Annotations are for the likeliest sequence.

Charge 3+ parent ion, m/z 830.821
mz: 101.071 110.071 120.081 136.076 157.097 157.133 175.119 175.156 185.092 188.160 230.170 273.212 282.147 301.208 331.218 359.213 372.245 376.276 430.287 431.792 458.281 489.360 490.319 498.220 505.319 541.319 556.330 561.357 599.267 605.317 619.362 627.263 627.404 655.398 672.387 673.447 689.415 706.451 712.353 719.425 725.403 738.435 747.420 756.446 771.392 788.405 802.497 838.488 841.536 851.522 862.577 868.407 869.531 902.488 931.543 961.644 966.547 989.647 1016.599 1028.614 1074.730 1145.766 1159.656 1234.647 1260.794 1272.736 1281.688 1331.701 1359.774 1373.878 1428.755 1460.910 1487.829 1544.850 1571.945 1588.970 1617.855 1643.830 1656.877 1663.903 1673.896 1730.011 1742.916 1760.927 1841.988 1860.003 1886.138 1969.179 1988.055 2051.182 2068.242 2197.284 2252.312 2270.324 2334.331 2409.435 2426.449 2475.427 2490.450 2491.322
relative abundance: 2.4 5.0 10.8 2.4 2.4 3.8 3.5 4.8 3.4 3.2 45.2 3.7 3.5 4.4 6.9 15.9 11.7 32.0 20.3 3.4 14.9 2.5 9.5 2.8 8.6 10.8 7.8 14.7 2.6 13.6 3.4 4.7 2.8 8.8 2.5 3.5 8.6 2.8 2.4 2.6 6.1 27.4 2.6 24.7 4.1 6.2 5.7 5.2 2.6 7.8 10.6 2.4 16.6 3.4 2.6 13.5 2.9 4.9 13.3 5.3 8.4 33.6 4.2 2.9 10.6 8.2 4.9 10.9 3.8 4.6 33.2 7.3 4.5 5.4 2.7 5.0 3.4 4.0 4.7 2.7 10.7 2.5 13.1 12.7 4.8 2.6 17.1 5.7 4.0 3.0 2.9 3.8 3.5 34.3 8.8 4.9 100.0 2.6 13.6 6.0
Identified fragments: y1 +K(tmt) (376.276), y2 +E (505.319), y3 +K(tmt) (862.577), y3^2 (431.792), y4 +V (961.644), y5 +L (1074.730), y6 +A (1145.766), y7 +D (1260.794), y8 +L (1373.878), y9 +S (1460.910), y10 +Q (1588.970), y11^2 +I (851.522), y13 +PS (1886.138), b1 +(tmt)-E (359.213), b2 +V (458.281), b3 +M(ox) (605.317), b6 +PSI (902.488), y10-NH3 (1571.945), y14-CH4SO (1969.179), y15-CH4SO (2068.242), b3-CH4SO (541.319), b5-CH4SO (725.403), b5-H2O (771.392), b6-CH4SO (838.488), b7-CH4SO (966.547), b10-CH4SO (1281.688), b15-CH4SO (2051.182), a1 (331.218), a2 (430.287), precursor (2490.450), imm(Q) (101.071), tag ion (230.170)
Assignment: (tmt)-EVM(ox)PSIQSLDALVK(tmt)EK(tmt), very strong, 99%
Modifications: a TMT 6/10/11-plex tag on the N-terminus, oxidation on M3, a TMT 6/10/11-plex tag on K14 and a TMT 6/10/11-plex tag on K16 | Explained intensity: 38% | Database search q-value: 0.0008 | Protein match: Gastrokine-1 (GKN1, Q9NS71) | Position in protein: 89-104 | Protein's organism: Homo sapiens | Order not fixed by the main ion series: P4-S5

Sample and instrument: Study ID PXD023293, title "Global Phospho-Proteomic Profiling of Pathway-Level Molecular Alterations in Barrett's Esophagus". This sample is of Homo sapiens origin. Pilot study mapping proteome and phosphoproteome changes in Barrett's esophagus lesions versus paired adjacent normal squamous tissue and biopsies from non-Barrett's patients. Two cohorts of ten biopsies each (discovery, deeply fractionated; validation, shallow) were TMT-multiplexed, with phosphopeptide enrichment. Conditions of this sample: material: esophageal biopsy; multiplexed: Barrett's esophagus, paired adjacent normal and non-Barrett's control biopsies. Peptides were produced with trypsin as the protease. These spectra were measured on Q Exactive HF-X. Fragments with a clear isotope pattern were recalculated as singly charged ions.